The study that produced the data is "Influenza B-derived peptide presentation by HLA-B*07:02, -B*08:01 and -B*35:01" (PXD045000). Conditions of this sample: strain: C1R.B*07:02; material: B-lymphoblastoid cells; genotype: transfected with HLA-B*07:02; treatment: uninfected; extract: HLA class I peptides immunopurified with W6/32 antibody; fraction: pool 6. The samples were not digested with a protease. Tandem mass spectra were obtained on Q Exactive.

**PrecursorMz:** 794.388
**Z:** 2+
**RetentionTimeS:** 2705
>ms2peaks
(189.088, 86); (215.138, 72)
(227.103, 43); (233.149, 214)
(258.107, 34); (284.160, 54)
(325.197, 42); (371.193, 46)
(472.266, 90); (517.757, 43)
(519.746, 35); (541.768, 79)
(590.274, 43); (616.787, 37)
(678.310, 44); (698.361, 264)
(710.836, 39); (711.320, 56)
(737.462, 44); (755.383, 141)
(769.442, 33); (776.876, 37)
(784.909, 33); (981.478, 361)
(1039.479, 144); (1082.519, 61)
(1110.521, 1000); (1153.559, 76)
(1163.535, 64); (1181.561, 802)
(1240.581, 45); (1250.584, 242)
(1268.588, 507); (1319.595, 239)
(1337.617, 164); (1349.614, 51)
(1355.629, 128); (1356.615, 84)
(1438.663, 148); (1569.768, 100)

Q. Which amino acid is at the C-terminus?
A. Leucine or isoleucine, i.e. L/I.

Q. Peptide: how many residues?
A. Number of residues: 15.

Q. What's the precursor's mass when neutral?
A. 1586.761 Da, where the mass equals 2 times (m/z − 1.00728).

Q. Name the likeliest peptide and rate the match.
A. APRFPEGPEEASSTL
Conf.: 0.99

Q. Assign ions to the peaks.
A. b10 (1110.521) | b11 (1181.561) | b12 (1268.588) | b9 (981.478) | b6 (698.361) | b12-H2O (1250.584) | y2 (233.149) | b13-H2O (1337.617) | b14-H2O (1438.663) | b7 (755.383) | b13 (1355.629) | b4 (472.266) | internal ST (189.088) | a11 (1153.559) | y2-H2O (215.138) | a10 (1082.519) | b13^2+ (678.310) | internal PE (227.103) | b3 (325.197)

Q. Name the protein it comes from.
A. Microtubule-associated serine/threonine-protein kinase 2 (MAST2, Q6P0Q8), residues 936 to 950.

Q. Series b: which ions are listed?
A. b3, b4, b6, b7, b9, b10, b11, b12 and b13.

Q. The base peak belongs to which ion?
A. The ion at m/z 1110.521 is b10, corresponding to the first 10 residues (APRFPEGPEE), charge 1+.

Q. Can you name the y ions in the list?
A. y2.